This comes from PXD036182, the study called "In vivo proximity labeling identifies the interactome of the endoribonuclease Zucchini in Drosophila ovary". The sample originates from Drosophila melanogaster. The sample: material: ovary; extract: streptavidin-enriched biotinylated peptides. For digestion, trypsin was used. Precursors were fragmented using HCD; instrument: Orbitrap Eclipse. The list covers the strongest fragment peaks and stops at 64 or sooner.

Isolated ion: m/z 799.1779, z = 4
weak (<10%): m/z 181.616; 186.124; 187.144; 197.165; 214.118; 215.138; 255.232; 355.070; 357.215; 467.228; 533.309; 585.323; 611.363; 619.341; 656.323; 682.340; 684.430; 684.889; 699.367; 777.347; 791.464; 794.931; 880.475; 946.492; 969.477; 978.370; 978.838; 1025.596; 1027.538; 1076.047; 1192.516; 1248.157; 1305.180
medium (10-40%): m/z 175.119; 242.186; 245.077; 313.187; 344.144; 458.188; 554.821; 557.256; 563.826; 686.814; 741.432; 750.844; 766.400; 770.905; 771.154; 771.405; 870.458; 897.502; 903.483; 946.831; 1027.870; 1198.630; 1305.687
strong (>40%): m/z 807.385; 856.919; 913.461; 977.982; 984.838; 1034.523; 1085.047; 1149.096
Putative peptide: LKDEVNVVKTIELVLQYFERSGTNNER 0.99
Modified residues: none | Calculated monoisotopic mass: 3192.6779 Da | Precursor error: +1.4 ppm | Matched intensity: 91% | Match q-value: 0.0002 | Measured neutral mass: 3192.682 Da | Order taken from the database: Y17-E19, S21-E26
Ion assignments: 977.982 (y16++), 1085.047 (y18++), 807.385 (y13++), 984.838 (y25+++), 856.919 (y14++), 1034.523 (y17++), 913.461 (y15++), 1149.096 (y19++), 750.844 (y12++), 897.502 (b8), 1198.630 (y20++), 686.814 (y11++), 771.405 (y26++++ iso2), 1027.870 (y26+++ iso1), 242.186 (b2), 870.458 (y22+++), 245.077 (DE internal), 946.831 (y24+++ iso1), 770.905 (y26++++), 741.432 (b13++), 458.188 (DEVN internal), 563.826 (b10++), 766.400 (y19+++), 771.154 (y26++++ iso1), 554.821 (b10-H2O++), 1305.687 (y22++ iso1), 344.144 (DEV internal), 903.483 (y23+++), 175.119 (y1), 313.187 (VNV internal), 1076.047 (y18-H2O++), 684.889 (b12++), 585.323 (b5), 215.138 (TI internal), 357.215 (b3), 880.475 (b8-NH3), 1248.157 (y21++), 214.118 (VN internal), 946.492 (y24+++), 187.144 (TI-CO internal), 1305.180 (y22++), 699.367 (b6), 467.228 (y8++), 1025.596 (b9), 777.347 (y7), 611.363 (b11-H2O++), 1027.538 (y26+++), 682.340 (b6-NH3), 186.124 (VN-CO internal), 969.477 (y16-NH3++)